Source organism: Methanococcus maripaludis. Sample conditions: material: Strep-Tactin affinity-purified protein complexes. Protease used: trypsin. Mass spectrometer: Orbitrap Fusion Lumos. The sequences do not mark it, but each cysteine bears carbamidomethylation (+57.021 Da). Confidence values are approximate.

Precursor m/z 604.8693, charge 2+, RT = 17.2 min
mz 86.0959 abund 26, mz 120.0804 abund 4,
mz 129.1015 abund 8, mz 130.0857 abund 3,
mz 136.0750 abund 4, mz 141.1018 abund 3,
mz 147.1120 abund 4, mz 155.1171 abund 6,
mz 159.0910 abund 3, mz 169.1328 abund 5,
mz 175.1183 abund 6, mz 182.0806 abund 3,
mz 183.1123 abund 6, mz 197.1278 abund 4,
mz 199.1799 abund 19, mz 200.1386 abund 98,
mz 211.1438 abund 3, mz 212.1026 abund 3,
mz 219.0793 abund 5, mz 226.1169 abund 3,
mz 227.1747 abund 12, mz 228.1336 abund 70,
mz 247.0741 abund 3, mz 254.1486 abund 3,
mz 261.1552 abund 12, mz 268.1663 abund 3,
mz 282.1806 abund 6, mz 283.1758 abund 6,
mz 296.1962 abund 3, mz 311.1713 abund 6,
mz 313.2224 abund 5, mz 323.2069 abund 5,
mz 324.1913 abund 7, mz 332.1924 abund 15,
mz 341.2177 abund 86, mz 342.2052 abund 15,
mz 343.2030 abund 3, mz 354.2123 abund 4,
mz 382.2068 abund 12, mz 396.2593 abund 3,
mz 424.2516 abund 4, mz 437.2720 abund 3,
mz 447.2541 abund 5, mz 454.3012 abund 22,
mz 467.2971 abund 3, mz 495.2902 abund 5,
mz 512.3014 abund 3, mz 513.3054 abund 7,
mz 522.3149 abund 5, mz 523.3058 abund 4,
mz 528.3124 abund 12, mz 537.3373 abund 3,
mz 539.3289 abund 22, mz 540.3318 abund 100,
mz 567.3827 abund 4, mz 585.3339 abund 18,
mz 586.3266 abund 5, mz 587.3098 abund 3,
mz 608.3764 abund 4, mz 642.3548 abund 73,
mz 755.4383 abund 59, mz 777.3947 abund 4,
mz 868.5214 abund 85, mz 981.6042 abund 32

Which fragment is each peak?
86.0959 = imm. L/I, 129.1015 = y1-H2O, 130.0857 = y1-NH3, 147.1120 = y1, 169.1328 = internal PV-CO, 197.1278 = internal PV, 199.1799 = internal LI-CO, 200.1386 = a2, 212.1026 = internal GGP, 227.1747 = internal LI, 228.1336 = b2, 254.1486 = internal GPV, 261.1552 = y2, 268.1663 = internal PVA, 311.1713 = internal GGPV, 313.2224 = a3, 323.2069 = b3-H2O, 324.1913 = b3-NH3, 332.1924 = y3, 341.2177 = b3, 382.2068 = internal PVAN, 437.2720 = b4-NH3, 454.3012 = b4, 528.3124 = y5, 567.3827 = b5, 585.3339 = y6, 642.3548 = y7, 755.4383 = y8, 868.5214 = y9, 981.6042 = y10

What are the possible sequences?
NLILIGGPVANK, 99%

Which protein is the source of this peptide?
S-layer protein (TIGR01564 family) (HNP85_000223, A0A8T4CJ60), residues 462 to 473; it is shared, with other genes numbering 12.

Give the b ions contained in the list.
b2, b3, b4 and b5.